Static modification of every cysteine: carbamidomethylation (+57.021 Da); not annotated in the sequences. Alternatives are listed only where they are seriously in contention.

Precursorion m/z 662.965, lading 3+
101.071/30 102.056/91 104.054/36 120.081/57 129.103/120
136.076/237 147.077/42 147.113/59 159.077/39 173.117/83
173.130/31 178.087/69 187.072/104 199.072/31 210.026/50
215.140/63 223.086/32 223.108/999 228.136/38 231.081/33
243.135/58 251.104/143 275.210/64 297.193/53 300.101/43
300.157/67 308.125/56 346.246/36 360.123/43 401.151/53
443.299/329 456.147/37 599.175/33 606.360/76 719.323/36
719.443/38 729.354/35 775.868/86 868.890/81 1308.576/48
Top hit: SYGELEDDDDEIYPAKK (99%)
Mods: none
Formula: C86H127N19O35
Calculated mass: 1985.8742 Da
Share of listed intensity explained: 77%
Bonds covered: 10 of 16
Observed mass: 1985.873 Da
Stretches of unproven order: S1-Y2, E6-E11
Fragment annotation: 147.113: y1, 275.210: y2, 346.246: y3, 443.299: y4, 606.360: y5, 719.443: y6, 719.323: y12^2, 775.868: y13^2, 868.890: y15^2, 251.104: b2, 308.125: b3, 129.103: y1-H2O, 223.108: a2, 159.077: GE-CO internal, 187.072: GE internal, 215.140: EL-CO internal, 243.135: EL internal, 297.193: PAK internal, 300.157: GEL internal, 102.056: immonium E, 136.076: immonium Y

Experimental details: Organism(s): Marchantia polymorpha. Proteins were subjected to digestion with trypsin. For these measurements the instrument was Q Exactive and fragmentation was done by HCD.